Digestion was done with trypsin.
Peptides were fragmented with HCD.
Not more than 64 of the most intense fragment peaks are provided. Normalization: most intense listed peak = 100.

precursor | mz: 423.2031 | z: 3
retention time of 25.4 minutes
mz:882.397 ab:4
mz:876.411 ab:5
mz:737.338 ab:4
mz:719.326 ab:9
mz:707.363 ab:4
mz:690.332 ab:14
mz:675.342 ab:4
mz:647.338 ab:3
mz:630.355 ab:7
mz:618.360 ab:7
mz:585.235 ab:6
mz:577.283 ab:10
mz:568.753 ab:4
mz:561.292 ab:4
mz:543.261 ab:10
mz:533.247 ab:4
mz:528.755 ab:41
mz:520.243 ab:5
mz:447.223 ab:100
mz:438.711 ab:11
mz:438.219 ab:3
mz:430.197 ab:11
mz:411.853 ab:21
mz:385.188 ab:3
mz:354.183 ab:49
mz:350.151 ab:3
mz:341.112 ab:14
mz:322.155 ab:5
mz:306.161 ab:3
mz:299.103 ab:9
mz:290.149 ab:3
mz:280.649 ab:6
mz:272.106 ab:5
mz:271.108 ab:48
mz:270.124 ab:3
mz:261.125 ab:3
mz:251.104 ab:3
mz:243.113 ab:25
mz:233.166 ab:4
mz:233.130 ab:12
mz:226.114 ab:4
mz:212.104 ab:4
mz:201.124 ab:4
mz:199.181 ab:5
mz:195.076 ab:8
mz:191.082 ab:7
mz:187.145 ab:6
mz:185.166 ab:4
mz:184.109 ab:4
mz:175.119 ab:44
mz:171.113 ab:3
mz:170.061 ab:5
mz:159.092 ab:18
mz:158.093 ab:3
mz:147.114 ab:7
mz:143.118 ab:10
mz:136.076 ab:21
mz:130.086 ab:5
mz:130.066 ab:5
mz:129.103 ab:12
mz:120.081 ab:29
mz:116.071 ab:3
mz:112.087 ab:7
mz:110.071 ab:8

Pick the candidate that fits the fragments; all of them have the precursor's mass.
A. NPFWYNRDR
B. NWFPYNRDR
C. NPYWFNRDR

C: NPYWFNRDR. Totals of matched b and y ions: 6 for A, 4 for B and 9 for C.

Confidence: 99%
Identified fragments:
447.22,y6(2+)
354.18,y5(2+)
175.12,y1
528.76,y7(2+)
120.08,imm. F
136.08,imm. Y
159.09,imm. W
690.33,y5-17
233.13,int. PY-28
438.71,y6-17(2+)
577.28,y8(2+)
543.26,y4-17
195.08,b2-17
112.09,imm. R-17
280.65,y4(2+)
322.16,int. YW-28
520.24,y7-17(2+)
876.41,y6-17
212.10,b2
184.11,a2
533.25,int. FNRD
707.36,y5
438.22,y6-18(2+)
290.15,y2
385.19,y8(3+)
350.15,int. YW
261.13,int. PY
158.09,y1-17